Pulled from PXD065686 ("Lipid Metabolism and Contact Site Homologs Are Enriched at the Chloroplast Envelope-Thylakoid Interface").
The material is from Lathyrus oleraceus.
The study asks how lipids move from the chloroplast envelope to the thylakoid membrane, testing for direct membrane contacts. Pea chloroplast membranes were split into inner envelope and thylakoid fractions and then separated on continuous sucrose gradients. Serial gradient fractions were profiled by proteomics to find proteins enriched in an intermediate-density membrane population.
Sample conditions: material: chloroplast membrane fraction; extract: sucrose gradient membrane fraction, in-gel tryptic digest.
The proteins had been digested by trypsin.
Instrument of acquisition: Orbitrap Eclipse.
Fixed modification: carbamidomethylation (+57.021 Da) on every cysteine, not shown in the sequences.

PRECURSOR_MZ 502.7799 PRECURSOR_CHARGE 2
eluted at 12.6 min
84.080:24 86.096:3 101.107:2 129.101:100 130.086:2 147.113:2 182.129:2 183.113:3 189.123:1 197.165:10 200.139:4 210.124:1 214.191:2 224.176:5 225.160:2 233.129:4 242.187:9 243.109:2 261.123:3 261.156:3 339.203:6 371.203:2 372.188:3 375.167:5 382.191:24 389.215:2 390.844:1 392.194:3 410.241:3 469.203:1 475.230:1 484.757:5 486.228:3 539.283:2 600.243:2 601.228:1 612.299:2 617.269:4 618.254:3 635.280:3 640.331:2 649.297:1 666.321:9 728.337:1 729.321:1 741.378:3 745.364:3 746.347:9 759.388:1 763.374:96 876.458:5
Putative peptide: KIPYNQNK - 99%
Modified residues: none
Precursor mass error: +0.2 ppm
Share of listed intensity explained: 83%
Cleavages seen: 6 of 7
Protein: Uncharacterized protein (KIW84_054443, A0A9D4WXW1)
Order not fixed by the main ion series: Y4-N5
Fragment assignments:
mz,ion
147.113,y1
261.156,y2
389.215,y3
666.321,y5
763.374,y6
382.191,y6^2+
876.458,y7
242.187,b2
129.101,y1-H2O
130.086,y1-NH3
371.203,y3-H2O
372.188,y3-NH3
486.228,y4-NH3
649.297,y5-NH3
746.347,y6-NH3
224.176,b2-H2O
225.160,b2-NH3
101.107,a1
214.191,a2
233.129,internal PY-CO
243.109,internal NQ
261.123,internal PY
375.167,internal PYN
617.269,internal PYNQN
84.080,K-NH3 immonium
86.096,L/I immonium